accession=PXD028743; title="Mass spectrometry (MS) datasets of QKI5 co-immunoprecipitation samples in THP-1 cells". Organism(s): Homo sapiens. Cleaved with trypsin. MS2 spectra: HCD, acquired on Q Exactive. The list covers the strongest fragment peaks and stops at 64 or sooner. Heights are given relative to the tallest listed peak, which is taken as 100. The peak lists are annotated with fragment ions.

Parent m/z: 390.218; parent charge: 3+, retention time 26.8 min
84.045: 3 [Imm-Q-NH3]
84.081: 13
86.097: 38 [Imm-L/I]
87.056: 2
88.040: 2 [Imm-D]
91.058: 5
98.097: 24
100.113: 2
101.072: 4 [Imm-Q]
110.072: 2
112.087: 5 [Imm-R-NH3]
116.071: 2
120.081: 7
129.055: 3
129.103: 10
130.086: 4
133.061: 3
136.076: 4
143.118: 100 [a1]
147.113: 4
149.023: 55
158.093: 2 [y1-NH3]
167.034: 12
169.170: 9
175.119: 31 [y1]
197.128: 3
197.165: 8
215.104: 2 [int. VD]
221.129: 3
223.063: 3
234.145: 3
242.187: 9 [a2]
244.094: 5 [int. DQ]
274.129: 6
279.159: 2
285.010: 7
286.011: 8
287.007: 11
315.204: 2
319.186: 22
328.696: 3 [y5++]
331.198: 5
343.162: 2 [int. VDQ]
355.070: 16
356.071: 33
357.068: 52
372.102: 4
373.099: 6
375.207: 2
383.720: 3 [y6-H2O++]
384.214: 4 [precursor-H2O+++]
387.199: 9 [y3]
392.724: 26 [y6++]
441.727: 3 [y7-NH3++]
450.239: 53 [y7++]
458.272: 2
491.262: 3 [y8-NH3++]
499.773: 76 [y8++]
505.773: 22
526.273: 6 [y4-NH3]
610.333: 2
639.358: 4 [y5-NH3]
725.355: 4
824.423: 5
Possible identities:
* [Carbamidomethyl]-IVDQIRPDR (prob. 90%)
Mods: carbamidomethylation on the N-terminus
Chemical formula: C49H85N17O16
Monoisotopic mass: 1167.6360 Da
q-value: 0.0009
Measured neutral mass: 1167.632 Da